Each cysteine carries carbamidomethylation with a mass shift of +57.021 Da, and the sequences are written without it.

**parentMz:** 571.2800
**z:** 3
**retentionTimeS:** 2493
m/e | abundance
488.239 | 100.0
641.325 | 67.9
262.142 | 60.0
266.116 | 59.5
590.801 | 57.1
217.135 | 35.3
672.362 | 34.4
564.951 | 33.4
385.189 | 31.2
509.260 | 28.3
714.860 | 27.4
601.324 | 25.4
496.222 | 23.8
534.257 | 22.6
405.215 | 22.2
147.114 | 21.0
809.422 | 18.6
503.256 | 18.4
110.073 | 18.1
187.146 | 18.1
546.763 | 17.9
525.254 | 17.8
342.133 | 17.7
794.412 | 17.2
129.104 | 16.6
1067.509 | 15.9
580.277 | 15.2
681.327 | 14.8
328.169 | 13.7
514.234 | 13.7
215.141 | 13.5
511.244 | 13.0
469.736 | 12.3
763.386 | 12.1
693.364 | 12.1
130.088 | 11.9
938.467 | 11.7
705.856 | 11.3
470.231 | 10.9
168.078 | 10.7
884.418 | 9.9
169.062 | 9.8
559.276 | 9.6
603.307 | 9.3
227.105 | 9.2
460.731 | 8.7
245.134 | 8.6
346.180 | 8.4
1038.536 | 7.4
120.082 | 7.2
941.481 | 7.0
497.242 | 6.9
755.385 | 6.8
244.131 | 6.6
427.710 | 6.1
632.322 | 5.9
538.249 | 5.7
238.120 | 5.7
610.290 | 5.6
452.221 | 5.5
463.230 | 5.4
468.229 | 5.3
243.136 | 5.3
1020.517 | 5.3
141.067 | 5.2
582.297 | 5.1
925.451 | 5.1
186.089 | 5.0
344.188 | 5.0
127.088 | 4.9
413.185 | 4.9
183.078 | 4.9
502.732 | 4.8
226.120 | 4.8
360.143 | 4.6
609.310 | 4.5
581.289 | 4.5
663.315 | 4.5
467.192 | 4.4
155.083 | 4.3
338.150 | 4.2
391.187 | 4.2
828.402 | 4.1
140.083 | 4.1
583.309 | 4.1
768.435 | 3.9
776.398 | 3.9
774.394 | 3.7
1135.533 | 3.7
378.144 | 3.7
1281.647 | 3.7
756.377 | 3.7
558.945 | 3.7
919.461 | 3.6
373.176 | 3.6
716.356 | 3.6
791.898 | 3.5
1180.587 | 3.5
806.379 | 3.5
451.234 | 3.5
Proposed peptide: QGPFTLEEHALPEDK selected as M+1, probability 65%; or Q(deam)GPFTLEEHALPEDK, probability 25%
Protein match: Pseudouridylate synthase TRUB1 (TRUB1, Q8WWH5)
Position in protein: 280-294
Species: Homo sapiens
Neutral mass: 1710.818 Da (M+1 peak)
Matched peaks (top candidate): 110.07 -> immonium H, 120.08 -> immonium F, 127.09 -> internal-GP-28, 129.10 -> y1-18, 130.09 -> y1-17, 147.11 -> y1, 155.08 -> internal-GP, 168.08 -> b2-18, 169.06 -> b2-17, 186.09 -> b2, 187.15 -> internal-TL-28, 215.14 -> internal-TL, 227.11 -> internal-PE, 243.14 -> internal-LE, 244.13 -> y2-18, 262.14 -> y2, 266.12 -> b3-17, 328.17 -> y6-17^2, 338.15 -> internal-EHA, 342.13 -> internal-PED, 346.18 -> internal-PFT, 373.18 -> y3-18, 391.19 -> y3, 405.22 -> y7^2, 413.19 -> b4-17, 451.23 -> internal-EHAL, 460.73 -> y8-18^2, 467.19 -> internal-EEHA, 469.74 -> y8^2, 470.23 -> y4-18, 488.24 -> y4, 509.26 -> y13^3, 511.24 -> b9-18^2, 514.23 -> b5-17, 525.25 -> y9-18^2, 534.26 -> y9^2, 546.76 -> b10-18^2, 564.95 -> prec-18^3, 583.31 -> y5-18, 590.80 -> y10^2, 601.32 -> y5, 603.31 -> b11-18^2, 632.32 -> y11-18^2, 641.33 -> y11^2, 672.36 -> y6, 705.86 -> y12-18^2, 714.86 -> y12^2, 716.36 -> b13-18^2, 755.39 -> b7-18, 763.39 -> y13^2, 791.90 -> y14^2, 809.42 -> y7, 884.42 -> b8-18, 938.47 -> y8, 1067.51 -> y9, 1180.59 -> y10, 1281.65 -> y11

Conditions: In terms of species, the sample is from Homo sapiens. Digestion was done with trypsin. For these spectra the fragmentation method was HCD.